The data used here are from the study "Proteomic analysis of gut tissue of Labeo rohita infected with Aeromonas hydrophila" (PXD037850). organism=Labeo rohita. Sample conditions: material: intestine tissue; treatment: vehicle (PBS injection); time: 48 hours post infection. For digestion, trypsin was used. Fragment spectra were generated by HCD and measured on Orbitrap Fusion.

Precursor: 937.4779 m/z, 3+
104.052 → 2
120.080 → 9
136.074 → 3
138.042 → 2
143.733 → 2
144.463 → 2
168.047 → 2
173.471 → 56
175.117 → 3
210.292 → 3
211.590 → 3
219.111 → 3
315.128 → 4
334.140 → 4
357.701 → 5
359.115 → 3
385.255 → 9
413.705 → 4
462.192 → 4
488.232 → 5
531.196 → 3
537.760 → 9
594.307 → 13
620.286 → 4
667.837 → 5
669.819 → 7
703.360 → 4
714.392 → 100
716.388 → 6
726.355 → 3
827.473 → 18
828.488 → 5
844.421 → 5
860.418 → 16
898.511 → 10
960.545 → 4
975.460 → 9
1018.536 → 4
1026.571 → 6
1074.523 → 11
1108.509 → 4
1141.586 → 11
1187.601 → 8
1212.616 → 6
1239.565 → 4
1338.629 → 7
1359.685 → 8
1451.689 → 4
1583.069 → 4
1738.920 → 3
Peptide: YTPPGAGSYTIMVLFADQAIPMTPIR, 90%
Theoretical neutral mass: 2809.4183 Da | Error: -2.3 ppm | Share of listed intensity explained: 51% | Bonds covered: 12 of 25 | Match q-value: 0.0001 | Neutral mass: 2809.412 Da | Order not fixed by the main ion series: Y1-I11, P21-T23, P24-I25
Assignments:
104.052: immonium M
120.080: immonium F
136.074: immonium Y
175.117: y1
219.111: internal FA
315.128: internal ADQ
357.701: y6(2+)
385.255: y3
462.192: internal FADQ
714.392: y6
827.473: y7
898.511: y8
1026.571: y9
1108.509: b11
1141.586: y10
1212.616: y11
1239.565: b12
1338.629: b13
1359.685: y12
1451.689: b14